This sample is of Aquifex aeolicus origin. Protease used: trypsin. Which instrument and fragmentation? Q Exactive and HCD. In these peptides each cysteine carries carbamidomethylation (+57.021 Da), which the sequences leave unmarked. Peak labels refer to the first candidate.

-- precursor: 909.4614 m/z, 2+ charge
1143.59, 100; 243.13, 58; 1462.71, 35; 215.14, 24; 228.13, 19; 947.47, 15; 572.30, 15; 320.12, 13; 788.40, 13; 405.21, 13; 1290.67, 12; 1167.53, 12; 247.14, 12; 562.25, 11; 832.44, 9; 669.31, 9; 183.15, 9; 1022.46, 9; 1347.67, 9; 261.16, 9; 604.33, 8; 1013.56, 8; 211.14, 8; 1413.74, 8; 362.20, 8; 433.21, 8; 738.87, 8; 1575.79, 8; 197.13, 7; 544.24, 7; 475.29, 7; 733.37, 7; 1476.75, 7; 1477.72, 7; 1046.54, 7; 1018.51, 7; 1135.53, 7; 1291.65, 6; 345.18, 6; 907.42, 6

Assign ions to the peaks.
197.13 → PV internal
215.14 → a2
243.13 → b2
261.16 → y2
320.12 → N[Deamidated]GF internal
345.18 → y3-17
362.20 → y3
433.21 → IN[Deamidated]GF internal
475.29 → y4
572.30 → y10^2
604.33 → y5
669.31 → PVDVEE internal
733.37 → y6
788.40 → y14^2
832.44 → y7
947.47 → y8
1046.54 → y9
1143.59 → y10
1290.67 → y11
1347.67 → y12
1462.71 → y13
1575.79 → y14

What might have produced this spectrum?
  LEIN[Deamidated]GFPVDVEELTNK (almost certain, 99%)

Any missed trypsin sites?
No, none.

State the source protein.
DNA polymerase I (polA, O67779), residues 201 to 216.

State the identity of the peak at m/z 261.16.
Peak at m/z 261.16, assigned y2: the last 2 residues (NK), charge 1+.

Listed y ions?
y2, y3, y4, y5, y6, y7, y8, y9, y10, y11, y12, y13 and y14.